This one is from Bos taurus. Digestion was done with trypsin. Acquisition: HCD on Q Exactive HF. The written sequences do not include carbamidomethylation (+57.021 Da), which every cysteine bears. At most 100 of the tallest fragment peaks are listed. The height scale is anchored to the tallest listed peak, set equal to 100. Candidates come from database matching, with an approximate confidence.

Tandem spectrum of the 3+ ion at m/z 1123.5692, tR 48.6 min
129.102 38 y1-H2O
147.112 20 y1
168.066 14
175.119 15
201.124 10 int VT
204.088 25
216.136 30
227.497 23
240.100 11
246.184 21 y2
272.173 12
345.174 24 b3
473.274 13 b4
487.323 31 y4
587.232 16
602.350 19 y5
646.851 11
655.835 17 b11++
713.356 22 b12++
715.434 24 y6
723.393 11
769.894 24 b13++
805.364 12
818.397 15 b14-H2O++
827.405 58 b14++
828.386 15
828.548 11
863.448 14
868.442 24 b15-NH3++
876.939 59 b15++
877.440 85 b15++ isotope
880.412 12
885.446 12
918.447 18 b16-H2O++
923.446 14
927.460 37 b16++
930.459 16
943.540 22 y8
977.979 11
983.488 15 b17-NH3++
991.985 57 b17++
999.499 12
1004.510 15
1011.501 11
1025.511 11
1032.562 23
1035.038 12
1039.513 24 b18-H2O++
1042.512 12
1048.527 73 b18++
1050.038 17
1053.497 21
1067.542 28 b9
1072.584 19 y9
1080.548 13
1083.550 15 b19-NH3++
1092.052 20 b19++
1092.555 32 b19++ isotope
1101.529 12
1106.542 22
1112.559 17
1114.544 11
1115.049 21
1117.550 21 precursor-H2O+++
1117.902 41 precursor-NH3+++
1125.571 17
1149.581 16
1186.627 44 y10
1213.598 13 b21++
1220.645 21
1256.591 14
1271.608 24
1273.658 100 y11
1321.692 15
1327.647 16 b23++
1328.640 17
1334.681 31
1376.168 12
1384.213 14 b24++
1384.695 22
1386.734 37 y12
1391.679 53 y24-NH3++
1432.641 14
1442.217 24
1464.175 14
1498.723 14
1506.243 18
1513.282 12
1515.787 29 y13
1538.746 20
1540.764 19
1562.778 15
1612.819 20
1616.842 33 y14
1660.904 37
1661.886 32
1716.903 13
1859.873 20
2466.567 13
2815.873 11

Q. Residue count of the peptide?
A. The peptide is 29 residues long.

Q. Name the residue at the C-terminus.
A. That is lysine (K).

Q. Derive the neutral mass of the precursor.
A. A neutral mass of 3367.686 Da follows from (m/z − 1.00728) × 3.

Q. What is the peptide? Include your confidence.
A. KTDKPRPEDKDDLDVTELSNEDLLDQLVK - 0.99

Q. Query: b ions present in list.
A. b3, b4, b9, b11, b12, b13, b14, b15, b16, b17, b18, b19, b21, b23 and b24.

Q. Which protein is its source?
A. Thymopoietin (TMPO, F1MCA8), residues 98 to 126.

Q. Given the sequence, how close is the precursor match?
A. m/z (calc) = 1123.5738; error = -4.1 ppm.

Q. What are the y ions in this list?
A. y1, y2, y4, y5, y6, y8, y9, y10, y11, y12, y13 and y14.